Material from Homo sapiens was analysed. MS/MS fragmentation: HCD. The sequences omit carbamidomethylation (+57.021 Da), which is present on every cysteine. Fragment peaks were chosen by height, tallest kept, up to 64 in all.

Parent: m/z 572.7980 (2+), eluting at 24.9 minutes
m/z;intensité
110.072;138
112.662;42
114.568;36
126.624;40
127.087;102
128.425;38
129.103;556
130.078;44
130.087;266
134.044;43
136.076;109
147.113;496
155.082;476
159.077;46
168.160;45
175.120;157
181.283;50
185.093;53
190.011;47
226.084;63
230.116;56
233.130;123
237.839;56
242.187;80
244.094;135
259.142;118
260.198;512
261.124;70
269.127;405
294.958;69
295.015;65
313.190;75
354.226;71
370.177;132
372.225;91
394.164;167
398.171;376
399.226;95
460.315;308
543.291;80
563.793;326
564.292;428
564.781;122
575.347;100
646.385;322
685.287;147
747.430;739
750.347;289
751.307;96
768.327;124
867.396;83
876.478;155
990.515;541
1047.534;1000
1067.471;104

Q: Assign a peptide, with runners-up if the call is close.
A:
- PGNETADTVLK (near certain)

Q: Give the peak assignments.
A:
127.087  a2+
129.103  y1-H2O+
130.087  y1-NH3+
147.113  y1+
155.082  b2+
226.084  int(NE-H2O)
242.187  y2-H2O+
244.094  int(NE)
260.198  y2+
269.127  b3+
370.177  a4+
398.171  b4+
460.315  y4+
563.793  prec-H2O++
564.292  prec-NH3++
575.347  y5+
646.385  y6+
685.287  b7+
747.430  y7+
768.327  b8-H2O+
867.396  b9-H2O+
876.478  y8+
990.515  y9+
1047.534  y10+

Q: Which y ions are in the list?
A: y1, y2, y4, y5, y6, y7, y8, y9 and y10.

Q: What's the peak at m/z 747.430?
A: The peak at m/z 747.430 comes from y7+, that is, the last 7 residues (TADTVLK), charge 1+.

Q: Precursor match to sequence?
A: Referenced to the computed m/z of 572.7959, the error is +3.7 ppm.